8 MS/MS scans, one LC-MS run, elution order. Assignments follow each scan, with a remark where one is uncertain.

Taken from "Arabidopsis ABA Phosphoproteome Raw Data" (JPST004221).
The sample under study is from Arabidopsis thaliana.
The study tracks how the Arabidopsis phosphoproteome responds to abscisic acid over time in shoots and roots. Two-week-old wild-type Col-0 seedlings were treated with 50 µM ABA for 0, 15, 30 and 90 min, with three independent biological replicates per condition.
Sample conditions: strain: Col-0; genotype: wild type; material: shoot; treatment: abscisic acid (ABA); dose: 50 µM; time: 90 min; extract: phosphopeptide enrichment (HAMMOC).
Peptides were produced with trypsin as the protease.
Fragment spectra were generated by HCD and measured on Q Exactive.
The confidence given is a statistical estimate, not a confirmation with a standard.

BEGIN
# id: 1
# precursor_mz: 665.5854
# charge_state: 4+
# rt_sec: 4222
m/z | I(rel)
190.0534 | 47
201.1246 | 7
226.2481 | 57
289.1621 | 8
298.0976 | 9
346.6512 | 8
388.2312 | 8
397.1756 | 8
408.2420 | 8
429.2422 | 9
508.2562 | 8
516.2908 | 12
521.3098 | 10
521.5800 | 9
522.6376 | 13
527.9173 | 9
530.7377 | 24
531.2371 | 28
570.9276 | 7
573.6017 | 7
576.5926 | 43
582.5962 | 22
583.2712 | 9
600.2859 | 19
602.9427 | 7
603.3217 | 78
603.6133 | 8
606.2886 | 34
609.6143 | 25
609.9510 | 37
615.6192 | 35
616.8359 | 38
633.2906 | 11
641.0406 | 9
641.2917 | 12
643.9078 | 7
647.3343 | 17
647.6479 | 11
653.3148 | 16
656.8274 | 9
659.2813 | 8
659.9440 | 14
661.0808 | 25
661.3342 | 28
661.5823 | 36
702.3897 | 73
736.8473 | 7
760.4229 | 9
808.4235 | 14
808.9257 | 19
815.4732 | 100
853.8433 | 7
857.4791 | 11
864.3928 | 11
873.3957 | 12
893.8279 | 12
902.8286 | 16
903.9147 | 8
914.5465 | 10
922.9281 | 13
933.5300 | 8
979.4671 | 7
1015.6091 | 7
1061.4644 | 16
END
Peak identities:
- 815.4732: y(7)
- 603.3217: y(5)
- 702.3897: y(6)
- 661.5823: p-NH3++++ isotope
- 615.6192: b(17)+++
- 661.3342: p-NH3++++
- 661.0808: p-H2O++++
- 582.5962: b(16)+++
- 653.3148: b(18)+++
- 922.9281: b(17)++
- 516.2908: y(4)
- 873.3957: b(16)++
- 864.3928: b(16)-H2O++
- 914.5465: y(8)
- 298.0976: b(2)
- 397.1756: b(7)++
- 388.2312: y(3)
- 408.2420: y(7)++
- 346.6512: b(6)++
- 289.1621: y(2)
- 201.1246: int(IS)
- 979.4671: b(18)++
Proposed peptides:
#1 HC(cam)GISHTGSFKDLGM(ox)TVLVSQVNR (90%)

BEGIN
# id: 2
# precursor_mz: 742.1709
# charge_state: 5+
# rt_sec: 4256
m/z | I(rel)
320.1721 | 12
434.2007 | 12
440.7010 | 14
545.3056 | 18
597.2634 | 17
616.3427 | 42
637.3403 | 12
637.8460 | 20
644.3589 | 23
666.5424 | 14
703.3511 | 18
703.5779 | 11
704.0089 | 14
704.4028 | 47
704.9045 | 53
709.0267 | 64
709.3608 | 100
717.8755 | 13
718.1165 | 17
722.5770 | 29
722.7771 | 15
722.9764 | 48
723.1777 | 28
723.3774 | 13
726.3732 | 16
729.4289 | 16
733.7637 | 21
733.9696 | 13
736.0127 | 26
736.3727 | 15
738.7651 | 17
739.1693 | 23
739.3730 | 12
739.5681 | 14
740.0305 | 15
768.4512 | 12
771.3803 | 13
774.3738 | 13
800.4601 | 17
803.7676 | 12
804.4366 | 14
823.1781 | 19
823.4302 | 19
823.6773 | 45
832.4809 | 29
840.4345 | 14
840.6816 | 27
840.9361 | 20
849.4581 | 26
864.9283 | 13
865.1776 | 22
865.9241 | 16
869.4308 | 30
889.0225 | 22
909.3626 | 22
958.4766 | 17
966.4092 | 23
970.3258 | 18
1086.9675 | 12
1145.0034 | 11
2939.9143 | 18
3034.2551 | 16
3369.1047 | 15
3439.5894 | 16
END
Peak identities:
- 704.9045: y(14)++ isotope
- 722.9764: p-H3PO4^5 2nd isotope
- 704.4028: y(14)++
- 722.5770: p-H3PO4^5
- 832.4809: y(16)++
- 723.1777: p-H3PO4^5 3rd isotope
- 849.4581: y(24)+++
- 909.3626: b(16)++
- 889.0225: y(17)++
- 738.7651: p-NH3^5
- 722.7771: p-H3PO4^5 isotope
- 803.7676: y(23)+++
- 320.1721: b(3)-H3PO4
- 768.4512: y(15)++
Proposed peptides:
#1 HIS(ph)PSQSNMVHC(cam)SASNILQKPSRPAISTPPVASK (50%)

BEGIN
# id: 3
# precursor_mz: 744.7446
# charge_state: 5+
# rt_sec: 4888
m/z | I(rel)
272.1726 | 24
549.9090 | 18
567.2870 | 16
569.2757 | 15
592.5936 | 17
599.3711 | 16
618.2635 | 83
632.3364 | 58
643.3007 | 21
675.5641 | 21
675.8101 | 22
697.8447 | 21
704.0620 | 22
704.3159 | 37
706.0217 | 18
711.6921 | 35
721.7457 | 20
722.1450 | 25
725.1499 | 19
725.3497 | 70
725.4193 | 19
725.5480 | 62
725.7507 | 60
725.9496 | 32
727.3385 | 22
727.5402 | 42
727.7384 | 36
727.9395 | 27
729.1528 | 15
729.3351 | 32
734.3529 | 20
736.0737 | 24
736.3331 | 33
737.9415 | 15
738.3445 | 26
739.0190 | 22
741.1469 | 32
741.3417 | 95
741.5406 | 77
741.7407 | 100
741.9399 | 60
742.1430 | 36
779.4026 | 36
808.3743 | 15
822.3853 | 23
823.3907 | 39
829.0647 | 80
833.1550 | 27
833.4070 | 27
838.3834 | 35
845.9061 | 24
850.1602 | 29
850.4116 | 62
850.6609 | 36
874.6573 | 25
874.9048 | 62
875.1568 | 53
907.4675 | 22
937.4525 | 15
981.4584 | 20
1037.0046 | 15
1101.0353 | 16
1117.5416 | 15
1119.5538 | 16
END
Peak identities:
- 741.7407: p-NH3^5 2nd isotope
- 741.3417: p-NH3^5
- 618.2635: b(11)++
- 829.0647: y(19)+++
- 741.5406: p-NH3^5 isotope
- 725.3497: p-H3PO4^5 isotope
- 725.5480: p-H3PO4^5 2nd isotope
- 741.9399: p-NH3^5 3rd isotope
- 725.7507: p-H3PO4^5 3rd isotope
- 632.3364: y(5)
- 779.4026: y(6)
- 741.1469: p-H2O^5
- 907.4675: y(7)
- 734.3529: y(17)+++
- 725.1499: p-H3PO4^5
- 549.9090: b(14)+++
- 592.5936: b(15)+++
- 1101.0353: y(17)++
- 1037.0046: y(16)++
- 569.2757: b(11)-H3PO4++
- 937.4525: y(22)+++
Proposed peptides:
#1 S(ph)HSSAGFRPLDFHQQQQRPHFEDQFSQLER (65%)
#2 SHS(ph)SAGFRPLDFHQQQQRPHFEDQFSQLER (15%)
#3 SHSS(ph)AGFRPLDFHQQQQRPHFEDQFSQLER (10%)

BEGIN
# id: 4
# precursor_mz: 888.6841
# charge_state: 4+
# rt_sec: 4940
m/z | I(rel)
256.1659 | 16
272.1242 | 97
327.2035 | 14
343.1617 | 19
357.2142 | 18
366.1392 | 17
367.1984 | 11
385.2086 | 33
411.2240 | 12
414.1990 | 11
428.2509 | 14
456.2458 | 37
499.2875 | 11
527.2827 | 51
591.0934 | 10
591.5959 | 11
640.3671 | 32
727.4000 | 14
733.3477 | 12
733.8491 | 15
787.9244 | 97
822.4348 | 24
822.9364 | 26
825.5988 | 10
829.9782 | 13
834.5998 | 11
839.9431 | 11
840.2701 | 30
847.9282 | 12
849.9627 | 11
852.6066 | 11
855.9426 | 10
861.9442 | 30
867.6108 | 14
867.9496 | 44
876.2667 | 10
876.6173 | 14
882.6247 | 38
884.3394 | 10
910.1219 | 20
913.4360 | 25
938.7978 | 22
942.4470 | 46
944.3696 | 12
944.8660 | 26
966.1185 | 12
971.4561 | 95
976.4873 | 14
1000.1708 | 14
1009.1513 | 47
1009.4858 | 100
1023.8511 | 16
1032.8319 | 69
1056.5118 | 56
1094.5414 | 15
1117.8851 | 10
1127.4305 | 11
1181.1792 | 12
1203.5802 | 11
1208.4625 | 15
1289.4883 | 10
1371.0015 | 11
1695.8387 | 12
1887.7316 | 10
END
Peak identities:
- 1009.4858: y(29)+++ isotope
- 272.1242: b(3)
- 787.9244: y(15)++
- 971.4561: y(28)+++
- 1032.8319: y(30)+++
- 1056.5118: y(31)+++
- 527.2827: b(6)
- 1009.1513: y(29)+++
- 942.4470: y(27)+++
- 456.2458: b(5)
- 385.2086: b(4)
- 640.3671: b(7)
- 822.9364: y(16)-H3PO4++ isotope
- 913.4360: y(26)+++
- 822.4348: y(16)-H3PO4++
- 357.2142: a(4)
- 256.1659: int(ALA)
- 327.2035: int(ALAA)
- 727.4000: b(8)
- 428.2509: a(5)
- 499.2875: a(6)
- 1203.5802: y(23)++
- 367.1984: b(4)-H2O
- 1117.8851: y(33)+++
Proposed peptides:
#1 AEALAALSSAFNSSSSSTKS(ph)PPPPRPVGTSQASQR (80%)

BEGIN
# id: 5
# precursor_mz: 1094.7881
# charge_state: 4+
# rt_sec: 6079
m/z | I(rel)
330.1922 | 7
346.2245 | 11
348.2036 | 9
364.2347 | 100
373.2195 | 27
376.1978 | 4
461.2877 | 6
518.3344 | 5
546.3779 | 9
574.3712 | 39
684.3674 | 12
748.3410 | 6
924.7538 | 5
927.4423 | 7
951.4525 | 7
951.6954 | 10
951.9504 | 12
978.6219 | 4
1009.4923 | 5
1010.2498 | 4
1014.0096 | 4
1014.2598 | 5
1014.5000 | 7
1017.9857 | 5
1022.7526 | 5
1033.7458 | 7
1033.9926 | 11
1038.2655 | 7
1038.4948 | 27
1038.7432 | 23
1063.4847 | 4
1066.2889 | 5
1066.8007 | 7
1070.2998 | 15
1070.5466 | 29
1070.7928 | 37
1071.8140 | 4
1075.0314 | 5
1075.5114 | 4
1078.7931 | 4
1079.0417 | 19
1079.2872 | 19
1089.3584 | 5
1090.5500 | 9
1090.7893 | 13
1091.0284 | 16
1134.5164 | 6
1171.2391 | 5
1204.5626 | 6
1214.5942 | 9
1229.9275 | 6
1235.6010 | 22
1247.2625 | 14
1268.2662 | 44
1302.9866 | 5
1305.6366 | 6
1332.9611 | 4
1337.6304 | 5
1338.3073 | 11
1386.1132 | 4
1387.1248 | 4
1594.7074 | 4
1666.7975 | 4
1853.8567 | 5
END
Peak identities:
- 364.2347: b(3)
- 1268.2662: y(33)+++
- 574.3712: b(5)
- 1070.7928: p-H3PO4++++ 2nd isotope
- 1070.5466: p-H3PO4++++ isotope
- 373.2195: y(3)
- 1079.0417: p-CH4SO++++ isotope
- 1079.2872: p-CH4SO++++ 2nd isotope
- 1070.2998: p-H3PO4++++
- 1338.3073: y(35)+++
- 346.2245: b(3)-H2O
- 348.2036: int(IHP)
- 546.3779: a(5)
- 1066.8007: y(27)+++
- 1014.5000: y(8)-H2O
- 1204.5626: y(20)++
- 461.2877: b(4)
- 748.3410: y(6)
- 518.3344: int(PPPIL)
- 1078.7931: p-CH4SO++++
- 978.6219: b(9)
- 1386.1132: y(23)++
Proposed peptides:
#1 LIHPLPPPILSPENSPEHSGDDAWM(ox)QELNIQRPPT(ph)PTR (55%)

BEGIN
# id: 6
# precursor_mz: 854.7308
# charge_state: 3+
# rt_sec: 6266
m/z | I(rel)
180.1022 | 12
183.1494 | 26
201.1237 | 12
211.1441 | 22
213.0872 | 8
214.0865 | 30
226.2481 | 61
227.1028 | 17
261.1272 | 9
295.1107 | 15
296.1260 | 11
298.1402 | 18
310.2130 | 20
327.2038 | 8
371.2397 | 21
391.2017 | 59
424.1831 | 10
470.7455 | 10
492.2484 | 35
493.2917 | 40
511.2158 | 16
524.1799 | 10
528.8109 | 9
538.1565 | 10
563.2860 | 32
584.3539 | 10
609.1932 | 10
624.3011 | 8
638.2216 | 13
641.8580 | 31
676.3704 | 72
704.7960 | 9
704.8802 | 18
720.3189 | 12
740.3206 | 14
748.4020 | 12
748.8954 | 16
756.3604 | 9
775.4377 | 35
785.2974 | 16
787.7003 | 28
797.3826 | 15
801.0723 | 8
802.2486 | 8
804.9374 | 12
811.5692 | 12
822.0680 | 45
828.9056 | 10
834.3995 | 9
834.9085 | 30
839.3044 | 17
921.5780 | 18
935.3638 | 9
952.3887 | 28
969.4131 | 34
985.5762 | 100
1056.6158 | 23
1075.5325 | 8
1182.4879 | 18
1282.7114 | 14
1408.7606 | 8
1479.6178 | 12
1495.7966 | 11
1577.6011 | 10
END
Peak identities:
- 985.5762: y(9)
- 676.3704: y(6)
- 391.2017: y(3)
- 822.0680: p-H3PO4+++
- 493.2917: y(9)++
- 492.2484: y(4)
- 775.4377: y(7)
- 969.4131: b(8)
- 563.2860: y(5)
- 641.8580: y(12)++
- 952.3887: b(8)-NH3
- 183.1494: int(PL-CO)
- 1056.6158: y(10)
- 211.1441: int(PL)
- 310.2130: int(PLV)
- 298.1402: int(PEA)
- 921.5780: y(9)-CH4SO
- 704.8802: y(14)-H3PO4++
- 1182.4879: b(11)-H3PO4
- 839.3044: b(7)-NH3
- 227.1028: int(PE)
- 785.2974: b(6)
- 797.3826: y(15)++
- 295.1107: b(2)
- 1282.7114: y(12)
- 638.2216: b(5)
- 1479.6178: b(14)-H3PO4
- 201.1237: int(IS)
- 804.9374: y(16)-H3PO4++
- 748.4020: y(15)-H3PO4++
- 1495.7966: y(15)-H3PO4
- 1577.6011: b(14)
- 524.1799: b(4)
- 528.8109: y(10)++
- 1408.7606: y(14)-H3PO4
- 327.2038: y(3)-CH4SO
Proposed peptides:
#1 FM(ox)NDNFAISGS(ph)PEAPLVIATPM(ox)K (95%)

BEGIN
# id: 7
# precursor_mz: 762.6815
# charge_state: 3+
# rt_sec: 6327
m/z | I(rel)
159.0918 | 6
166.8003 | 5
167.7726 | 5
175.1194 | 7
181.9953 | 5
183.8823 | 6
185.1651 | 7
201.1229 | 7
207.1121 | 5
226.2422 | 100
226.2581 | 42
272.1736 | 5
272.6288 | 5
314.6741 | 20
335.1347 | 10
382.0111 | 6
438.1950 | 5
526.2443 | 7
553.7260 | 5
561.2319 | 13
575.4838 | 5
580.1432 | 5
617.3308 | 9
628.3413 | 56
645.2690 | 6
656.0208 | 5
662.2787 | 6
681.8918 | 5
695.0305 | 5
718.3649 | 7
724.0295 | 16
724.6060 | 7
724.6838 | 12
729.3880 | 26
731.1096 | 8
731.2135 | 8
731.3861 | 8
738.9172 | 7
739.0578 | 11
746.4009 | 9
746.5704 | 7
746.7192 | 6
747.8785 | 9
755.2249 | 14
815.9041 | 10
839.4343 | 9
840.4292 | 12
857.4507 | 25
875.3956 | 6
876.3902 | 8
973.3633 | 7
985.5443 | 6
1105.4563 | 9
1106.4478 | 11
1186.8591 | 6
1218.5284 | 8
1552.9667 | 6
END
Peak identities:
- 628.3413: y(6)
- 729.3880: y(7)
- 857.4507: y(8)
- 314.6741: y(6)++
- 561.2319: b(6)-H3PO4
- 840.4292: y(8)-NH3
- 335.1347: b(4)-H3PO4
- 839.4343: y(8)-H2O
- 1105.4563: b(11)-H3PO4
- 1218.5284: b(12)-H3PO4
- 973.3633: b(9)
- 175.1194: y(1)
- 662.2787: b(7)-H3PO4
- 875.3956: b(9)-H3PO4
Proposed peptides:
#1 (pyro)-QPGS(ph)PETNVDDLLQTPPATSR (98%)

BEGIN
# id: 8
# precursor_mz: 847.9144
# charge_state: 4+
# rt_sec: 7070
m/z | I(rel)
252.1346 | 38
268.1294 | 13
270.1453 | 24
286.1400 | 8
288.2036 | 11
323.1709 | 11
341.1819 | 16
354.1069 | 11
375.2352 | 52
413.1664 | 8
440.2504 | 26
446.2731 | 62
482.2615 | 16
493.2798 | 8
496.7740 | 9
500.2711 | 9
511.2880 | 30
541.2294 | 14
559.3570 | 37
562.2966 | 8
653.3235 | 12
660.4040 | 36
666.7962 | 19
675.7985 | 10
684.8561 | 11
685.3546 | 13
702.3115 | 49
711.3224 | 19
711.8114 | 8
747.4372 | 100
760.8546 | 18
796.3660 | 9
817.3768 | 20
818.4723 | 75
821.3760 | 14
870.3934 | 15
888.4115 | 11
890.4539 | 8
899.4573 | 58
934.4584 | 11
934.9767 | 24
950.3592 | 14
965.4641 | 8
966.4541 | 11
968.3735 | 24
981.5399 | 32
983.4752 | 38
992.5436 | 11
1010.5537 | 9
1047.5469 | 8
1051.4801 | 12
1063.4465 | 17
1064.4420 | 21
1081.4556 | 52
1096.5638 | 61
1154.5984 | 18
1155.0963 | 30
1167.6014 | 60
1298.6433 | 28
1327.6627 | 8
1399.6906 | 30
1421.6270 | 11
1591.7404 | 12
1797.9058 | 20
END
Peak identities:
- 747.4372: y(7)
- 818.4723: y(8)
- 446.2731: y(4)
- 1096.5638: y(10)
- 1167.6014: y(11)
- 899.4573: y(17)++
- 375.2352: y(3)
- 1081.4556: b(10)
- 252.1346: int(PAT-H2O)
- 983.4752: b(10)-H3PO4
- 559.3570: y(5)
- 660.4040: y(6)
- 981.5399: y(9)
- 511.2880: int(PATAVA)
- 1155.0963: y(23)++ isotope
- 1399.6906: y(13)
- 1298.6433: y(12)
- 440.2504: int(PATAV)
- 270.1453: int(PAT)
- 968.3735: b(9)
- 934.9767: y(18)++
- 1064.4420: b(10)-H2O isotope
- 1797.9058: y(17)
- 1154.5984: y(23)++
- 1063.4465: b(10)-H2O
- 341.1819: int(PATA)
- 870.3934: b(9)-H3PO4
- 950.3592: b(9)-H2O
- 268.1294: int(PTS-H2O)
- 1591.7404: b(16)
- 288.2036: y(2)
- 1421.6270: b(14)
- 354.1069: b(3)
- 500.2711: int(PSTLT)
- 890.4539: y(17)-H2O++
- 286.1400: int(PTS)
Proposed peptides:
#1 SVS(ph)PTSNSQLPATAVAPSTLTMADYASTLASLR (60%)
#2 S(ph)VSPTSNSQLPATAVAPSTLTMADYASTLASLR (35%)